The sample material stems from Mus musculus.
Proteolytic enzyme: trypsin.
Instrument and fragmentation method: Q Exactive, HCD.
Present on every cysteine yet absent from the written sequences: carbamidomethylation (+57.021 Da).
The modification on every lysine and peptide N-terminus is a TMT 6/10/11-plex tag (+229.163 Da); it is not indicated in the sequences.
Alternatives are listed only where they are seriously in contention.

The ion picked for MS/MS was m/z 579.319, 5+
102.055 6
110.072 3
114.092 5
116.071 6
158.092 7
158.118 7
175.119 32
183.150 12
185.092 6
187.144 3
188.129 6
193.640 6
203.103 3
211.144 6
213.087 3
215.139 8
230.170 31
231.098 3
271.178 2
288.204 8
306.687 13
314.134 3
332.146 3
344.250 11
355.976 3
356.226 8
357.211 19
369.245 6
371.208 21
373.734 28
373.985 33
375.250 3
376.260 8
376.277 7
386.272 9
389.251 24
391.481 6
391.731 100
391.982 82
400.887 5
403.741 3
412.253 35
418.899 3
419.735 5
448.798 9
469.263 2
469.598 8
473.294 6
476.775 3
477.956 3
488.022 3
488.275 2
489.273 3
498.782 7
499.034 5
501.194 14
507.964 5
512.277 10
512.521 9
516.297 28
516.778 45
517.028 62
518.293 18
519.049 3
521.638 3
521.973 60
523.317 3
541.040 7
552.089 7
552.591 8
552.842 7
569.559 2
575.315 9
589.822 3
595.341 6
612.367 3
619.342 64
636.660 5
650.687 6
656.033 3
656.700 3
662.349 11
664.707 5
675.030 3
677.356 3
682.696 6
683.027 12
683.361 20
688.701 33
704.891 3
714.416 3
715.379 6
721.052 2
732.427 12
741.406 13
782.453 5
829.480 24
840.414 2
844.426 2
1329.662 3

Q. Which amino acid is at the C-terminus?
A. Arginine (R).

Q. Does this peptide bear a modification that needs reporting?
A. None.

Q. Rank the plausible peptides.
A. RPEEPPRKDPSSNDPLTETIR (confident, 99%)

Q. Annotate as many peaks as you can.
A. 102.055 (immonium E), 158.092 (y1-NH3), 175.119 (y1), 193.640 (b1 2+), 230.170 (intact tag), 271.178 (y2-NH3), 288.204 (y2), 306.687 (b3 2+), 314.134 (internal-TET-H2O), 332.146 (internal-TET), 371.208 (b4 2+), 386.272 (b1), 389.251 (y3), 419.735 (b5 2+), 501.194 (internal-PSSND), 518.293 (y4), 521.973 (b9 3+), 595.341 (b3-NH3), 612.367 (b3), 619.342 (y5), 688.701 (b14 3+), 714.416 (y6-H2O), 721.052 (b15 3+), 732.427 (y6), 741.406 (b4), 782.453 (b9 2+), 829.480 (y7), 1329.662 (y12)

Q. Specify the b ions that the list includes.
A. b1, b3, b4, b5, b9, b14 and b15.

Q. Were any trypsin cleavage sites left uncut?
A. Yes: after R7 and K8 (2 in all).